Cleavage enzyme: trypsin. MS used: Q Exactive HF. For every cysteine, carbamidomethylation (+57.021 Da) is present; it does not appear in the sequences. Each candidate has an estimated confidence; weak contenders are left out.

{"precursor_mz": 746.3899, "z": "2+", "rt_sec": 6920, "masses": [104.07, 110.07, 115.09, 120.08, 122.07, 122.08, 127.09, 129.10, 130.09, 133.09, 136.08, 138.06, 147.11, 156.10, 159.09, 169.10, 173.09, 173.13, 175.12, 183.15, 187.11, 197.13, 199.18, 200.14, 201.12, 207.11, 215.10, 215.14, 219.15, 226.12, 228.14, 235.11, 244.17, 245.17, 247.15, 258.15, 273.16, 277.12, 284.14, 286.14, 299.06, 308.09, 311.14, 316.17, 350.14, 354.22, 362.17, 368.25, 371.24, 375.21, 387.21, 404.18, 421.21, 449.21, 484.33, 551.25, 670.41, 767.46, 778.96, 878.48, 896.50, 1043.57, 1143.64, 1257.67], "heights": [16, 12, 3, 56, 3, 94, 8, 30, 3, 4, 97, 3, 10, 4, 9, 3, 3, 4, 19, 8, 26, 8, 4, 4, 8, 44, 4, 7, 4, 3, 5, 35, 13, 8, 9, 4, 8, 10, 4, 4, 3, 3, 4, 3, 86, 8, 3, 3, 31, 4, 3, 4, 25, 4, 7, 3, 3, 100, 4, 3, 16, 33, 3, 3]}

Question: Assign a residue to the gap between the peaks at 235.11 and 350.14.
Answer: The gap amounts to 115.03; the matching residue is aspartate (D) at residue mass 115.03.

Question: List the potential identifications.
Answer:
- YADVFEPWLPVR, near certain, 99%

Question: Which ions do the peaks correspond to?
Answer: y1 (175.12), y3 (371.24), y4 (484.33), y5 (670.41), y6 (767.46), y7 (896.50), y8 (1043.57), y10 (1257.67), b2 (235.11), b3 (350.14), b4 (449.21), y3-NH3 (354.22), a2 (207.11), a4 (421.21), internal DV-CO (187.11), internal PV (197.13), internal DV (215.10), internal VF-CO (219.15), internal VF (247.15), internal FE (277.12), internal PW (284.14), internal ADV (286.14), internal DVF (362.17), immonium F (120.08), immonium Y (136.08), immonium W (159.09)

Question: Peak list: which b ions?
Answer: b2, b3 and b4.

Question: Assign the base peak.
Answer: The peak at m/z 767.46 belongs to y6, i.e. the last 6 residues (PWLPVR), charge 1+.

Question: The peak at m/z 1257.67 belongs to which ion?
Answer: The identity of the m/z 1257.67 peak is y10: the last 10 residues (DVFEPWLPVR), charge 1+.

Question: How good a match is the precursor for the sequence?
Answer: The error is +6.3 ppm, given a calculated m/z of 746.3852.